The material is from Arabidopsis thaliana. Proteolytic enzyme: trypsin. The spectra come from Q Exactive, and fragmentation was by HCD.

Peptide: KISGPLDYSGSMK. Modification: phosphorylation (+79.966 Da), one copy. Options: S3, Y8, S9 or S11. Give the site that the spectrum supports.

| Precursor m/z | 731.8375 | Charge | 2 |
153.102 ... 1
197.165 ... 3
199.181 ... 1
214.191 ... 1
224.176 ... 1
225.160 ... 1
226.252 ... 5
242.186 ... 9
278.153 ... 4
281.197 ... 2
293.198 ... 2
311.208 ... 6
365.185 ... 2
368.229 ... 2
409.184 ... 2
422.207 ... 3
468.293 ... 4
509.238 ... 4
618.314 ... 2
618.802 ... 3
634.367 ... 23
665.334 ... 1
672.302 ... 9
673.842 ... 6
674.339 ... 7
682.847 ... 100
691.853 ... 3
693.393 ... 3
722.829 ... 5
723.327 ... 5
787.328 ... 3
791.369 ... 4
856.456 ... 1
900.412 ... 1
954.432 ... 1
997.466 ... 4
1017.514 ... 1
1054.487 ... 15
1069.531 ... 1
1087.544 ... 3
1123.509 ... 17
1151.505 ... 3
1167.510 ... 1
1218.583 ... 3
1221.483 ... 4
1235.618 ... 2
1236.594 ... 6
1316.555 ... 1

A fit to y6 at 672.302, y9 at 997.466 and y10 at 1054.487 is obtained with S3 and not with Y8. Agreement with y6 at 672.302, y9 at 997.466 and y10 at 1054.487 is found for S3 but not for S9. The modification must be on S3, not on S11, to fit y6 at 672.302, y9 at 997.466 and y10 at 1054.487. The residue carrying it is S3: KIS[+79.9663]GPLDYSGSMK.

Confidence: 99%
Peak assignments:
ion	m/z
p-H3PO4++	682.847
y11-H3PO4	1123.509
y10	1054.487
y6	672.302
b2	242.186
y12-H3PO4	1236.594
b3-H3PO4	311.208
p-NH3++	723.327
p-H2O++	722.829
y9	997.466
y11	1221.483
b7	791.369
y5	509.238
y2	278.153
b7-H3PO4	693.393
y7	787.328
b11-H3PO4	1087.544
y12-H3PO4++	618.802
b12-H3PO4	1218.583
y4	422.207
b3	409.184
y3	365.185
b4-H3PO4	368.229
b2-NH3	225.160
b11-H2O	1167.510
b8-H3PO4	856.456
b2-H2O	224.176
b8	954.432
a2	214.191
b12	1316.555
y8	900.412